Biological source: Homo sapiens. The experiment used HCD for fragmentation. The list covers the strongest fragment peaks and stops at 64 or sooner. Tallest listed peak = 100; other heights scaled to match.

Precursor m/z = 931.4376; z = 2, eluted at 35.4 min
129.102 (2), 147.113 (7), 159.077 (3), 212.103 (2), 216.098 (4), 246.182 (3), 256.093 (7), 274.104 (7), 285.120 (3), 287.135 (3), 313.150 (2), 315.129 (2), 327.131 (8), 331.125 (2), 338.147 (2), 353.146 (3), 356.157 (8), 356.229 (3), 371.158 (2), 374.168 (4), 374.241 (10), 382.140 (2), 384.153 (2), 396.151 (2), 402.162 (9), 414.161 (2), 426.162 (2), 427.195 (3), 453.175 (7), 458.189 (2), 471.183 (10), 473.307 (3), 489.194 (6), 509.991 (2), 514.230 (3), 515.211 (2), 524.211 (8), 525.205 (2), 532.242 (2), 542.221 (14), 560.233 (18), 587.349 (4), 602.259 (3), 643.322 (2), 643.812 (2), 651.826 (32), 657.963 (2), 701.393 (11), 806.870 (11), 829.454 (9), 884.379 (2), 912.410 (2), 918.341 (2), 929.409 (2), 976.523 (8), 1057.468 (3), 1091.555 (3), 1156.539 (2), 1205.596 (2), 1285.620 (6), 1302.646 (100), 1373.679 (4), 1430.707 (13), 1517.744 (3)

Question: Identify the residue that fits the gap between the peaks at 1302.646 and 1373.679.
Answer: Gap: 71.033 | Match: alanine (A) | Residue mass: 71.037

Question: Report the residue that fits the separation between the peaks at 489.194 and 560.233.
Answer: The interval measures 71.039 and matches alanine (A), residue mass 71.037.

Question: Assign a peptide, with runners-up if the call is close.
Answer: ADSASGAPNDFQNNVQVK
ID confidence: very strong

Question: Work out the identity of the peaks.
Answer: y1-H2O 129.102; y1 147.113; a2 159.077; internal-PN 212.103; internal-ASG 216.098; y2 246.182; b3-H2O 256.093; b3 274.104; internal-ASGA 287.135; internal-SGAP 313.150; b4-H2O 327.131; y3-H2O 356.229; y3 374.241; b5-H2O 414.161; b6-H2O 471.183; y4 473.307; b6 489.194; b7-H2O 542.221; b7 560.233; y5 587.349; internal-PNDFQ 602.259; y11²⁺ 651.826; y6 701.393; y7 829.454; y8 976.523; y9 1091.555; y10 1205.596; y11-NH3 1285.620; y11 1302.646; y12 1373.679; y13 1430.707; y14 1517.744

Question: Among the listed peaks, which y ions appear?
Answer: y1, y2, y3, y4, y5, y6, y7, y8, y9, y10, y11, y12, y13 and y14.

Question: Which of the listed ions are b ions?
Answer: b3, b6 and b7.

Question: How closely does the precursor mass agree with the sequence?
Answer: The deviation from the calculated m/z of 931.4374 is +0.2 ppm.